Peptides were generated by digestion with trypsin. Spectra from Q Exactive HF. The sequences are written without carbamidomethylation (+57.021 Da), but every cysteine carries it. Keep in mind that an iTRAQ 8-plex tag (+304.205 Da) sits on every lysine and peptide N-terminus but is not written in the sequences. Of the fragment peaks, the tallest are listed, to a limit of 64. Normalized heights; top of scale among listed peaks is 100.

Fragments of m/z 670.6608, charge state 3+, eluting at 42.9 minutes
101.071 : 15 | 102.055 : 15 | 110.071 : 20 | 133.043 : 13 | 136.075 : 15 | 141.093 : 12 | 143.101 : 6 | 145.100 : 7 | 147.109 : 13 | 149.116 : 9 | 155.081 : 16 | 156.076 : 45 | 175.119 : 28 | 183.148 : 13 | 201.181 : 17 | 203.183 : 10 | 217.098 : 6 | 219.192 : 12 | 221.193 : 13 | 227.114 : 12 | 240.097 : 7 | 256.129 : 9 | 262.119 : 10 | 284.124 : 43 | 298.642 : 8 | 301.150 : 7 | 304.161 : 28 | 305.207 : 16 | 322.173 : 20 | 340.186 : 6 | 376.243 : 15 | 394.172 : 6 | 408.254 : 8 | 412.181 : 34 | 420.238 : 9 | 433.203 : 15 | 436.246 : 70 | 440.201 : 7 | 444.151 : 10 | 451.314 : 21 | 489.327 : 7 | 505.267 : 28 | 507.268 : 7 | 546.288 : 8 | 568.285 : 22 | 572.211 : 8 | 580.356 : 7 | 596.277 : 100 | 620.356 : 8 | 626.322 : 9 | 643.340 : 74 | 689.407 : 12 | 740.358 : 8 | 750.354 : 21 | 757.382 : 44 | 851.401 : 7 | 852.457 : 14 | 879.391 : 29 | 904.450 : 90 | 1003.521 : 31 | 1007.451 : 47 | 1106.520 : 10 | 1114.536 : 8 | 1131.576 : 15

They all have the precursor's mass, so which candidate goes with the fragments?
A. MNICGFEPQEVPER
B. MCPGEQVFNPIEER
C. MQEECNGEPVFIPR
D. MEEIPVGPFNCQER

Chosen: B (MCPGEQVFNPIEER).

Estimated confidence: secure, 99%
Annotated peaks:
mz,ion
175.119,y1
304.161,y2
433.203,y3
546.288,y4
643.340,y5
322.173,y5^2
757.382,y6
904.450,y7
1003.521,y8
1131.576,y9
436.246,b1
596.277,b2
750.354,b4
879.391,b5
1007.451,b6
1106.520,b7
626.322,y5-NH3
740.358,y6-NH3
1114.536,y9-NH3
408.254,a1
568.285,a2
851.401,a5
155.081,int PG
262.119,int FN
284.124,int PGE
340.186,int PIE
412.181,int PGEQ
444.151,int CPGE
101.071,imm(Q)
102.055,imm(E)
133.043,imm(C(cam))